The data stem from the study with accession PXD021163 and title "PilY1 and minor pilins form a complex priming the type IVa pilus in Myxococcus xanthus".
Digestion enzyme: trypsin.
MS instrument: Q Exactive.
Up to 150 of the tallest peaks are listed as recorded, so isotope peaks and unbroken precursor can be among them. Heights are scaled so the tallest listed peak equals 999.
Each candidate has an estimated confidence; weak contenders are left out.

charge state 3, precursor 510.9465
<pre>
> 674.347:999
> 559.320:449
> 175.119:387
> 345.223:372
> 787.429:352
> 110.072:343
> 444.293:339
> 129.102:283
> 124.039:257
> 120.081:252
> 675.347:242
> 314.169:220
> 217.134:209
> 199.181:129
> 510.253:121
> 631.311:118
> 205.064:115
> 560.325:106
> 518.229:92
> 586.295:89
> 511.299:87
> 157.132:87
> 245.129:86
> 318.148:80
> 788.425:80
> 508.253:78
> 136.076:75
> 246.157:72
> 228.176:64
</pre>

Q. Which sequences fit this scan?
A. GM(ox)IAELLIDDVVAR, probability 99%

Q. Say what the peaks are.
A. y1 175.12; y2 246.16; y3 345.22; y4 444.29; y5 559.32; y6 674.35; y7 787.43; b2 205.06; b3 318.15; b5 518.23; b6 631.31; internal IAE 314.17; y5+i 560.33; y6+i 675.35; y7+i 788.43

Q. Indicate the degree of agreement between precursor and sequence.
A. Error +3.5 ppm vs. calculated m/z 510.9447.

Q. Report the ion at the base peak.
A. m/z 674.347, ion y6, the last 6 residues (DDVVAR), charge 1+.

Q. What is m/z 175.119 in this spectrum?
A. The m/z 175.119 peak is y1, meaning the last residue (R), charge 1+.

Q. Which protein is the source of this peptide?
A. Penicillin acylase family protein (MXAN_2906, Q1D8A6), residues 567 to 580.